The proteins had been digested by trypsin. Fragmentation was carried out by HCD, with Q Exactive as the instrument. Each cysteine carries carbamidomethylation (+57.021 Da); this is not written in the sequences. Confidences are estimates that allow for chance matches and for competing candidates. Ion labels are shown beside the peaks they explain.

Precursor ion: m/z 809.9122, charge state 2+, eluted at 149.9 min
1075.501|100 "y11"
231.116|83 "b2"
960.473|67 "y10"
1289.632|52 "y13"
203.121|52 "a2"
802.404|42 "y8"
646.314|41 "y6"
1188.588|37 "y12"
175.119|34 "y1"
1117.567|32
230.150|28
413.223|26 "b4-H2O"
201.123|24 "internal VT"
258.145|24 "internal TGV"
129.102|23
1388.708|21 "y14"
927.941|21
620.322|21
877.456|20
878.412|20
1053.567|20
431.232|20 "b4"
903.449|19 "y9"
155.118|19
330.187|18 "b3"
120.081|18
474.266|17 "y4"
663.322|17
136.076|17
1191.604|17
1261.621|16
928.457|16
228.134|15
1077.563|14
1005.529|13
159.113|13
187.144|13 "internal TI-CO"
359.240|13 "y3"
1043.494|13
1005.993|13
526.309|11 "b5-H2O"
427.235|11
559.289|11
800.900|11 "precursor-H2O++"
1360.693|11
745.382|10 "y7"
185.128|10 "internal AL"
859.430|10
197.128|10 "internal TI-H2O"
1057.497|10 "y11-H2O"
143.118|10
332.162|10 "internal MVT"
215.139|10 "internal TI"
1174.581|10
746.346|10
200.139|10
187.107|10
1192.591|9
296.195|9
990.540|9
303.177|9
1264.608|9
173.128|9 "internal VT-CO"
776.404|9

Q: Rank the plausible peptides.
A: VMVTIDGTGVGDDALR - confident

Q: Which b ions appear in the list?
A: b2, b3 and b4.

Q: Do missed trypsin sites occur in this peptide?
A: None present.